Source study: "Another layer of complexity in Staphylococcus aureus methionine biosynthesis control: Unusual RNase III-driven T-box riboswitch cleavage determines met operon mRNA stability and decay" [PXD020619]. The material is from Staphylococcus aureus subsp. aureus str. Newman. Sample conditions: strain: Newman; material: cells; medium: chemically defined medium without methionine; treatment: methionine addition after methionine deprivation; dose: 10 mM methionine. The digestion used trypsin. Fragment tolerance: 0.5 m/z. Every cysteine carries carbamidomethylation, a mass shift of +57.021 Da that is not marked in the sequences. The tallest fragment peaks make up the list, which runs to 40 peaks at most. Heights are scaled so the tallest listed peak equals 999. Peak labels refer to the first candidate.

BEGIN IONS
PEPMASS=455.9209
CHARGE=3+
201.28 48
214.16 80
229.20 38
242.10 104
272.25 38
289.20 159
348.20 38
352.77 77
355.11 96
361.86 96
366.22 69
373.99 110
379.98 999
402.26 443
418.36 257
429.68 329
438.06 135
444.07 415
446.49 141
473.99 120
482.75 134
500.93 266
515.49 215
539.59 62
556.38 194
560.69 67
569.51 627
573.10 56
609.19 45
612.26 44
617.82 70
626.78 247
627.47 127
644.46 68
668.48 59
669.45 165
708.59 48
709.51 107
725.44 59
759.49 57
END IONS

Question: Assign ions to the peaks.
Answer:
201.28: a_2
229.20: b_2
272.25: y_2-NH3
289.20: y_2
348.20: b_3-H2O
352.77: b_6-H2O^2
361.86: b_6^2
366.22: b_3
379.98: y_9^3 or y_6^2
402.26: y_3
444.07: y_7^2
473.99: b_8-H2O^2
482.75: b_8^2
500.93: y_8^2
515.49: y_4
539.59: b_9^2
569.51: y_9^2
626.78: y_10^2
644.46: y_5
759.49: y_6

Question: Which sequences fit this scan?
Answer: LDHLKDELLNR [confident]